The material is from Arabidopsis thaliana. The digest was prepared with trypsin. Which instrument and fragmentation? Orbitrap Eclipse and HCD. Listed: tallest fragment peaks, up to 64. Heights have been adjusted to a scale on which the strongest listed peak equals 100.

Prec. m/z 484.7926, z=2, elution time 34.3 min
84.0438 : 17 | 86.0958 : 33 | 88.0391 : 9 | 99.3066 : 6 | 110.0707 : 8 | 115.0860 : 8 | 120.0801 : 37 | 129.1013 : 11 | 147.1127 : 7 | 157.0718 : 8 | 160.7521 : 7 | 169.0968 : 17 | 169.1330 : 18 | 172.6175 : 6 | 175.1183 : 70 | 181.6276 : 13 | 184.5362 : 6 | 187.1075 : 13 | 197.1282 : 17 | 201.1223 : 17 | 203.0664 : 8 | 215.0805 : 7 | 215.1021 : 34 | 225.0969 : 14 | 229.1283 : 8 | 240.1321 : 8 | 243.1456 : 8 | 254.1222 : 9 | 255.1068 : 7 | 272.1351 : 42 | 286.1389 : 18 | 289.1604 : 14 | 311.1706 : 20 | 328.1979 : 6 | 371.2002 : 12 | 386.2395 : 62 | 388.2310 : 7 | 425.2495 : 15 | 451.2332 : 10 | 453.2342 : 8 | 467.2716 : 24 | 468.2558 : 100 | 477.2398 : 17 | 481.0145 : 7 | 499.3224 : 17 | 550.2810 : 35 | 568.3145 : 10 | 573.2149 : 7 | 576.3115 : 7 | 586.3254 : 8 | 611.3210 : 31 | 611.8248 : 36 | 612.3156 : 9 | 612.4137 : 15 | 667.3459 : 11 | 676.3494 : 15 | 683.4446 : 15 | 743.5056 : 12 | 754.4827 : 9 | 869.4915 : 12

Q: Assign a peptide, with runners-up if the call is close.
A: VDAAIIPAAK
Chance of being right: 99%
Alternatives: none

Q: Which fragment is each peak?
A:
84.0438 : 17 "?" | 86.0958 : 33 "Imm-L/I" | 88.0391 : 9 "Imm-D" | 99.3066 : 6 "?" | 110.0707 : 8 "?" | 115.0860 : 8 "?" | 120.0801 : 37 "?" | 129.1013 : 11 "y1-H2O" | 147.1127 : 7 "y1" | 157.0718 : 8 "?" | 160.7521 : 7 "?" | 169.0968 : 17 "?" | 169.1330 : 18 "?" | 172.6175 : 6 "?" | 175.1183 : 70 "?" | 181.6276 : 13 "?" | 184.5362 : 6 "?" | 187.1075 : 13 "a2" | 197.1282 : 17 "?" | 201.1223 : 17 "y2-NH3" | 203.0664 : 8 "?" | 215.0805 : 7 "?" | 215.1021 : 34 "b2" | 225.0969 : 14 "?" | 229.1283 : 8 "?" | 240.1321 : 8 "int. PAA" | 243.1456 : 8 "?" | 254.1222 : 9 "?" | 255.1068 : 7 "?" | 272.1351 : 42 "?" | 286.1389 : 18 "b3" | 289.1604 : 14 "?" | 311.1706 : 20 "?" | 328.1979 : 6 "?" | 371.2002 : 12 "?" | 386.2395 : 62 "y4" | 388.2310 : 7 "?" | 425.2495 : 15 "?" | 451.2332 : 10 "?" | 453.2342 : 8 "?" | 467.2716 : 24 "?" | 468.2558 : 100 "?" | 477.2398 : 17 "?" | 481.0145 : 7 "?" | 499.3224 : 17 "y5" | 550.2810 : 35 "?" | 568.3145 : 10 "?" | 573.2149 : 7 "?" | 576.3115 : 7 "?" | 586.3254 : 8 "?" | 611.3210 : 31 "?" | 611.8248 : 36 "?" | 612.3156 : 9 "?" | 612.4137 : 15 "y6" | 667.3459 : 11 "?" | 676.3494 : 15 "?" | 683.4446 : 15 "y7" | 743.5056 : 12 "?" | 754.4827 : 9 "y8" | 869.4915 : 12 "?"

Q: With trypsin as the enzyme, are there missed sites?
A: Missed cleavages: none.

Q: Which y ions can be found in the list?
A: y1, y4, y5, y6, y7 and y8.

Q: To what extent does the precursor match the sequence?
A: m/z calculated: 484.7924. Resulting error: +0.4 ppm.

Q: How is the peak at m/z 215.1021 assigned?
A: Peak m/z 215.1021 -> b2: the first 2 residues (VD), charge 1+.